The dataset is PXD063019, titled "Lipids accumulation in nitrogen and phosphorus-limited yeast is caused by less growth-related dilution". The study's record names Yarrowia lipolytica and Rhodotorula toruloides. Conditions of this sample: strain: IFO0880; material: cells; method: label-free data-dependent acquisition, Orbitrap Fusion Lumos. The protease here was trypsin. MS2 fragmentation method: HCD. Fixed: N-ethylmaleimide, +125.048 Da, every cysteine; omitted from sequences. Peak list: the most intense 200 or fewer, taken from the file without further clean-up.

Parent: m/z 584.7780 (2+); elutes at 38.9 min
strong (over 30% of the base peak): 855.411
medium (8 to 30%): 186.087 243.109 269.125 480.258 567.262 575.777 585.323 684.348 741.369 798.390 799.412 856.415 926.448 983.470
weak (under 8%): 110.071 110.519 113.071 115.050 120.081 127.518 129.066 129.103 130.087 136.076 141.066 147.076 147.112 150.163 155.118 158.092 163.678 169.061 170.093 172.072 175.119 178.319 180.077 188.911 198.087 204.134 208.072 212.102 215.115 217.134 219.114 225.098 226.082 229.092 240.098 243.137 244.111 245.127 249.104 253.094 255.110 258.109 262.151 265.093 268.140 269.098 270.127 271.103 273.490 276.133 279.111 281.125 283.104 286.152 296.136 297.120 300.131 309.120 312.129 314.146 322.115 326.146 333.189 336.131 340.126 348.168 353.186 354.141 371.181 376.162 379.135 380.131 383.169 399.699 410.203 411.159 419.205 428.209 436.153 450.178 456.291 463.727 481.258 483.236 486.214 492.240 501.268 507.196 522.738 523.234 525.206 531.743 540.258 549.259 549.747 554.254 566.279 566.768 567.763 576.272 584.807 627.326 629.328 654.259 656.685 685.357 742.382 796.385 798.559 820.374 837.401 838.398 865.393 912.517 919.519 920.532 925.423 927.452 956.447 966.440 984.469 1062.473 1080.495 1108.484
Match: ANGAGGGGFFASR 99%
Modifications: none | Formula: C50H73N17O16 | Monoisotopic mass: 1167.5421 Da | Observed mass: 1167.541 Da | Residues whose order the peaks leave open: none
Ions assigned:
- int GG, 115.050
- imm F, 120.081
- int GA, 129.066
- a2, 158.092
- b2-NH3, 169.061
- int NG, 172.072
- y1, 175.119
- b2, 186.087
- a3, 215.115
- int FA, 219.114
- b3-H2O, 225.098
- b3-NH3, 226.082
- int GGGG, 229.092
- b3, 243.109
- b3 M+1, 244.111
- y2-NH3, 245.127
- y2, 262.151
- a4, 286.152
- b4-H2O, 296.136
- b4-NH3, 297.120
- int NGAG, 300.131
- b4, 314.146
- y3, 333.189
- b5-NH3, 354.141
- y8++, 399.699
- b6-NH3, 411.159
- y9-H2O++, 419.205
- y9++, 428.209
- y10++, 463.727
- y4, 480.258
- y4 M+1, 481.258
- y11-H2O++, 483.236
- y11++, 492.240
- b8-NH3, 525.206
- y12-H2O++, 540.258
- y12++, 549.259
- prec-H2O++, 575.777
- y5, 627.326
- y6, 684.348
- y6 M+1, 685.357
- y7, 741.369
- y8, 798.390
- y9-H2O, 837.401
- y9-H2O M+1, 838.398
- y9, 855.411
- y9 M+1, 856.415
- y10, 926.448
- y10 M+1, 927.452
- y11-NH3, 966.440
- y11, 983.470
- y11 M+1, 984.469
- y12-NH3, 1080.495